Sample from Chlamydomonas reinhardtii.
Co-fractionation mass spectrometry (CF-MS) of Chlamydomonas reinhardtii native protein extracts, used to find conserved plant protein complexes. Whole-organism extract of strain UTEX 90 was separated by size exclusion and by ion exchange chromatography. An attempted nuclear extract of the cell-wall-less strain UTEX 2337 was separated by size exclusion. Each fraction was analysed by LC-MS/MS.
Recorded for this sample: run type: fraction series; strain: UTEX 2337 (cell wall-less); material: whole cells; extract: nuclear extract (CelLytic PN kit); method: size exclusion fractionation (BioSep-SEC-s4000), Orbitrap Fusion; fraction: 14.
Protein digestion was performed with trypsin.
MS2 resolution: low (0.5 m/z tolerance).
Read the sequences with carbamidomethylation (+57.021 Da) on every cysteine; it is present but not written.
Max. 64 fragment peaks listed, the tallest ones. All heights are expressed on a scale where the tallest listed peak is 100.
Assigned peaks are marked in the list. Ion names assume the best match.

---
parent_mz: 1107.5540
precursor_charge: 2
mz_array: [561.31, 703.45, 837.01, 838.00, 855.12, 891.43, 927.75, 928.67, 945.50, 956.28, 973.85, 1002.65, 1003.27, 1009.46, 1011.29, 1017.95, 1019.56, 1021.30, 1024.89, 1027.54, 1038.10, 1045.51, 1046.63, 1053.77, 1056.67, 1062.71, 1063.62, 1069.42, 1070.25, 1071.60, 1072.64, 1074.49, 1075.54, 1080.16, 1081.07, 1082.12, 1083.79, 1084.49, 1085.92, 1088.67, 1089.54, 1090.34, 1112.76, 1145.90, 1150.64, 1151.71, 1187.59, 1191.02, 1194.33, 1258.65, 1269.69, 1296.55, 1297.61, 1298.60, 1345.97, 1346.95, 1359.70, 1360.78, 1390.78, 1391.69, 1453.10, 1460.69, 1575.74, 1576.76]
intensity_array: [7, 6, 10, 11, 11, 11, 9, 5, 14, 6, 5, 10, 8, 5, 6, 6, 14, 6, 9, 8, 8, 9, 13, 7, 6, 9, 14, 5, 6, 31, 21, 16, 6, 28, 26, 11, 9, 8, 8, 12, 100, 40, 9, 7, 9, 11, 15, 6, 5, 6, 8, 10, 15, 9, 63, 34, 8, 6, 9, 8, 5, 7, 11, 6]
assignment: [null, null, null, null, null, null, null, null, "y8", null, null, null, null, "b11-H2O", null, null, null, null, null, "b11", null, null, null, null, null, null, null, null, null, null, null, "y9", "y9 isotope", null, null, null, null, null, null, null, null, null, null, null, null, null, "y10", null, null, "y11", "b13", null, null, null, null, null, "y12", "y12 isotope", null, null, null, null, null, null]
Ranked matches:
#1 DVAGLQAAETALENTQAELNR, 90%
Formula: C91H152N28O36
Monoisotopic mass: 2213.0924 Da
Cleavages seen: 5 of 20
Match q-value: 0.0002
Protein's organism: Chlamydomonas reinhardtii
Measured neutral mass: 2213.093 Da
Order not shown by the fragments: D1-E9, N14-R21